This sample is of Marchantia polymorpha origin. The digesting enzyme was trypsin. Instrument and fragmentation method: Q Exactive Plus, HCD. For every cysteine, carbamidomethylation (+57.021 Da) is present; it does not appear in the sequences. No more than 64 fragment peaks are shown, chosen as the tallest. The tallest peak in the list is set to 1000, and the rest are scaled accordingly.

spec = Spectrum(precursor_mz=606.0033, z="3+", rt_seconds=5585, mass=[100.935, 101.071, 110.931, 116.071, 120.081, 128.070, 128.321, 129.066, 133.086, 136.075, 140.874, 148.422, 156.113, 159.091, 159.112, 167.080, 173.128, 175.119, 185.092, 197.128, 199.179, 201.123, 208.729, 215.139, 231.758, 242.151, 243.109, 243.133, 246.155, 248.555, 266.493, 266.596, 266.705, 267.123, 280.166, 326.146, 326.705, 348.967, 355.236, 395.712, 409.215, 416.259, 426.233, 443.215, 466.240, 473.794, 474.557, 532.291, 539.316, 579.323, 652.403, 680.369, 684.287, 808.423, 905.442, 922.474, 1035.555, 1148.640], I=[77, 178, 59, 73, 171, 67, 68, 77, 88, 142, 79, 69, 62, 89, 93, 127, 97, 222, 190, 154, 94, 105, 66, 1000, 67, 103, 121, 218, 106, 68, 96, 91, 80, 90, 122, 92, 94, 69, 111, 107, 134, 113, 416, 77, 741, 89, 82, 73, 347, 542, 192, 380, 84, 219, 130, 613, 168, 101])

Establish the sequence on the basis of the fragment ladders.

Neutral precursor mass: 1814.988 Da, from m/z 606.0033 at charge 3+.

y series, read from the C-terminus, beginning at water plus a proton (19.018):
y1 175.119: +156.101 = R
y2 246.155: +71.036 = A
y3 409.215: +163.060 = Y
y4 466.240: +57.025 = G
y5 579.323: +113.083 = L/I
y6 680.369: +101.046 = T
y7 808.423: +128.054 = Q
y8 922.474: +114.051 = N
y9 1035.555: +113.081 = L/I
y10 1148.640: +113.085 = L/I
The gap from the last y ion to the whole peptide (MH+) is 667.36, which corresponds to a stretch of undetermined residues

That gives {667.36}LLNQTLGYAR; these steps do not settle the rest. Mass does not tell L from I, so L stands for either.

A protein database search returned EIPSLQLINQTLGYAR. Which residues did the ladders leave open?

667.36 = EIPSLQ (calculated 667.354)
Whole peptide: calculated 1814.989 Da, measured 1814.988.

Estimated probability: 0.99
Fragment ions: 215.139 a2; 466.240 y4; 922.474 y8; 579.323 y5; 426.233 int. PSLQ; 680.369 y6; 539.316 int. PSLQL; 175.119 y1; 808.423 y7; 243.133 b2; 652.403 int. PSLQLI; 185.092 int. PS; 101.071 Imm-Q; 1035.555 y9; 136.075 Imm-Y; 409.215 y3; 905.442 y8-NH3; 167.080 int. PS-H2O; 243.109 int. NQ; 395.712 y7-H2O²⁺; 246.155 y2; 201.123 int. SL; 242.151 int. LQ; 1148.640 y10; 173.128 int. SL-CO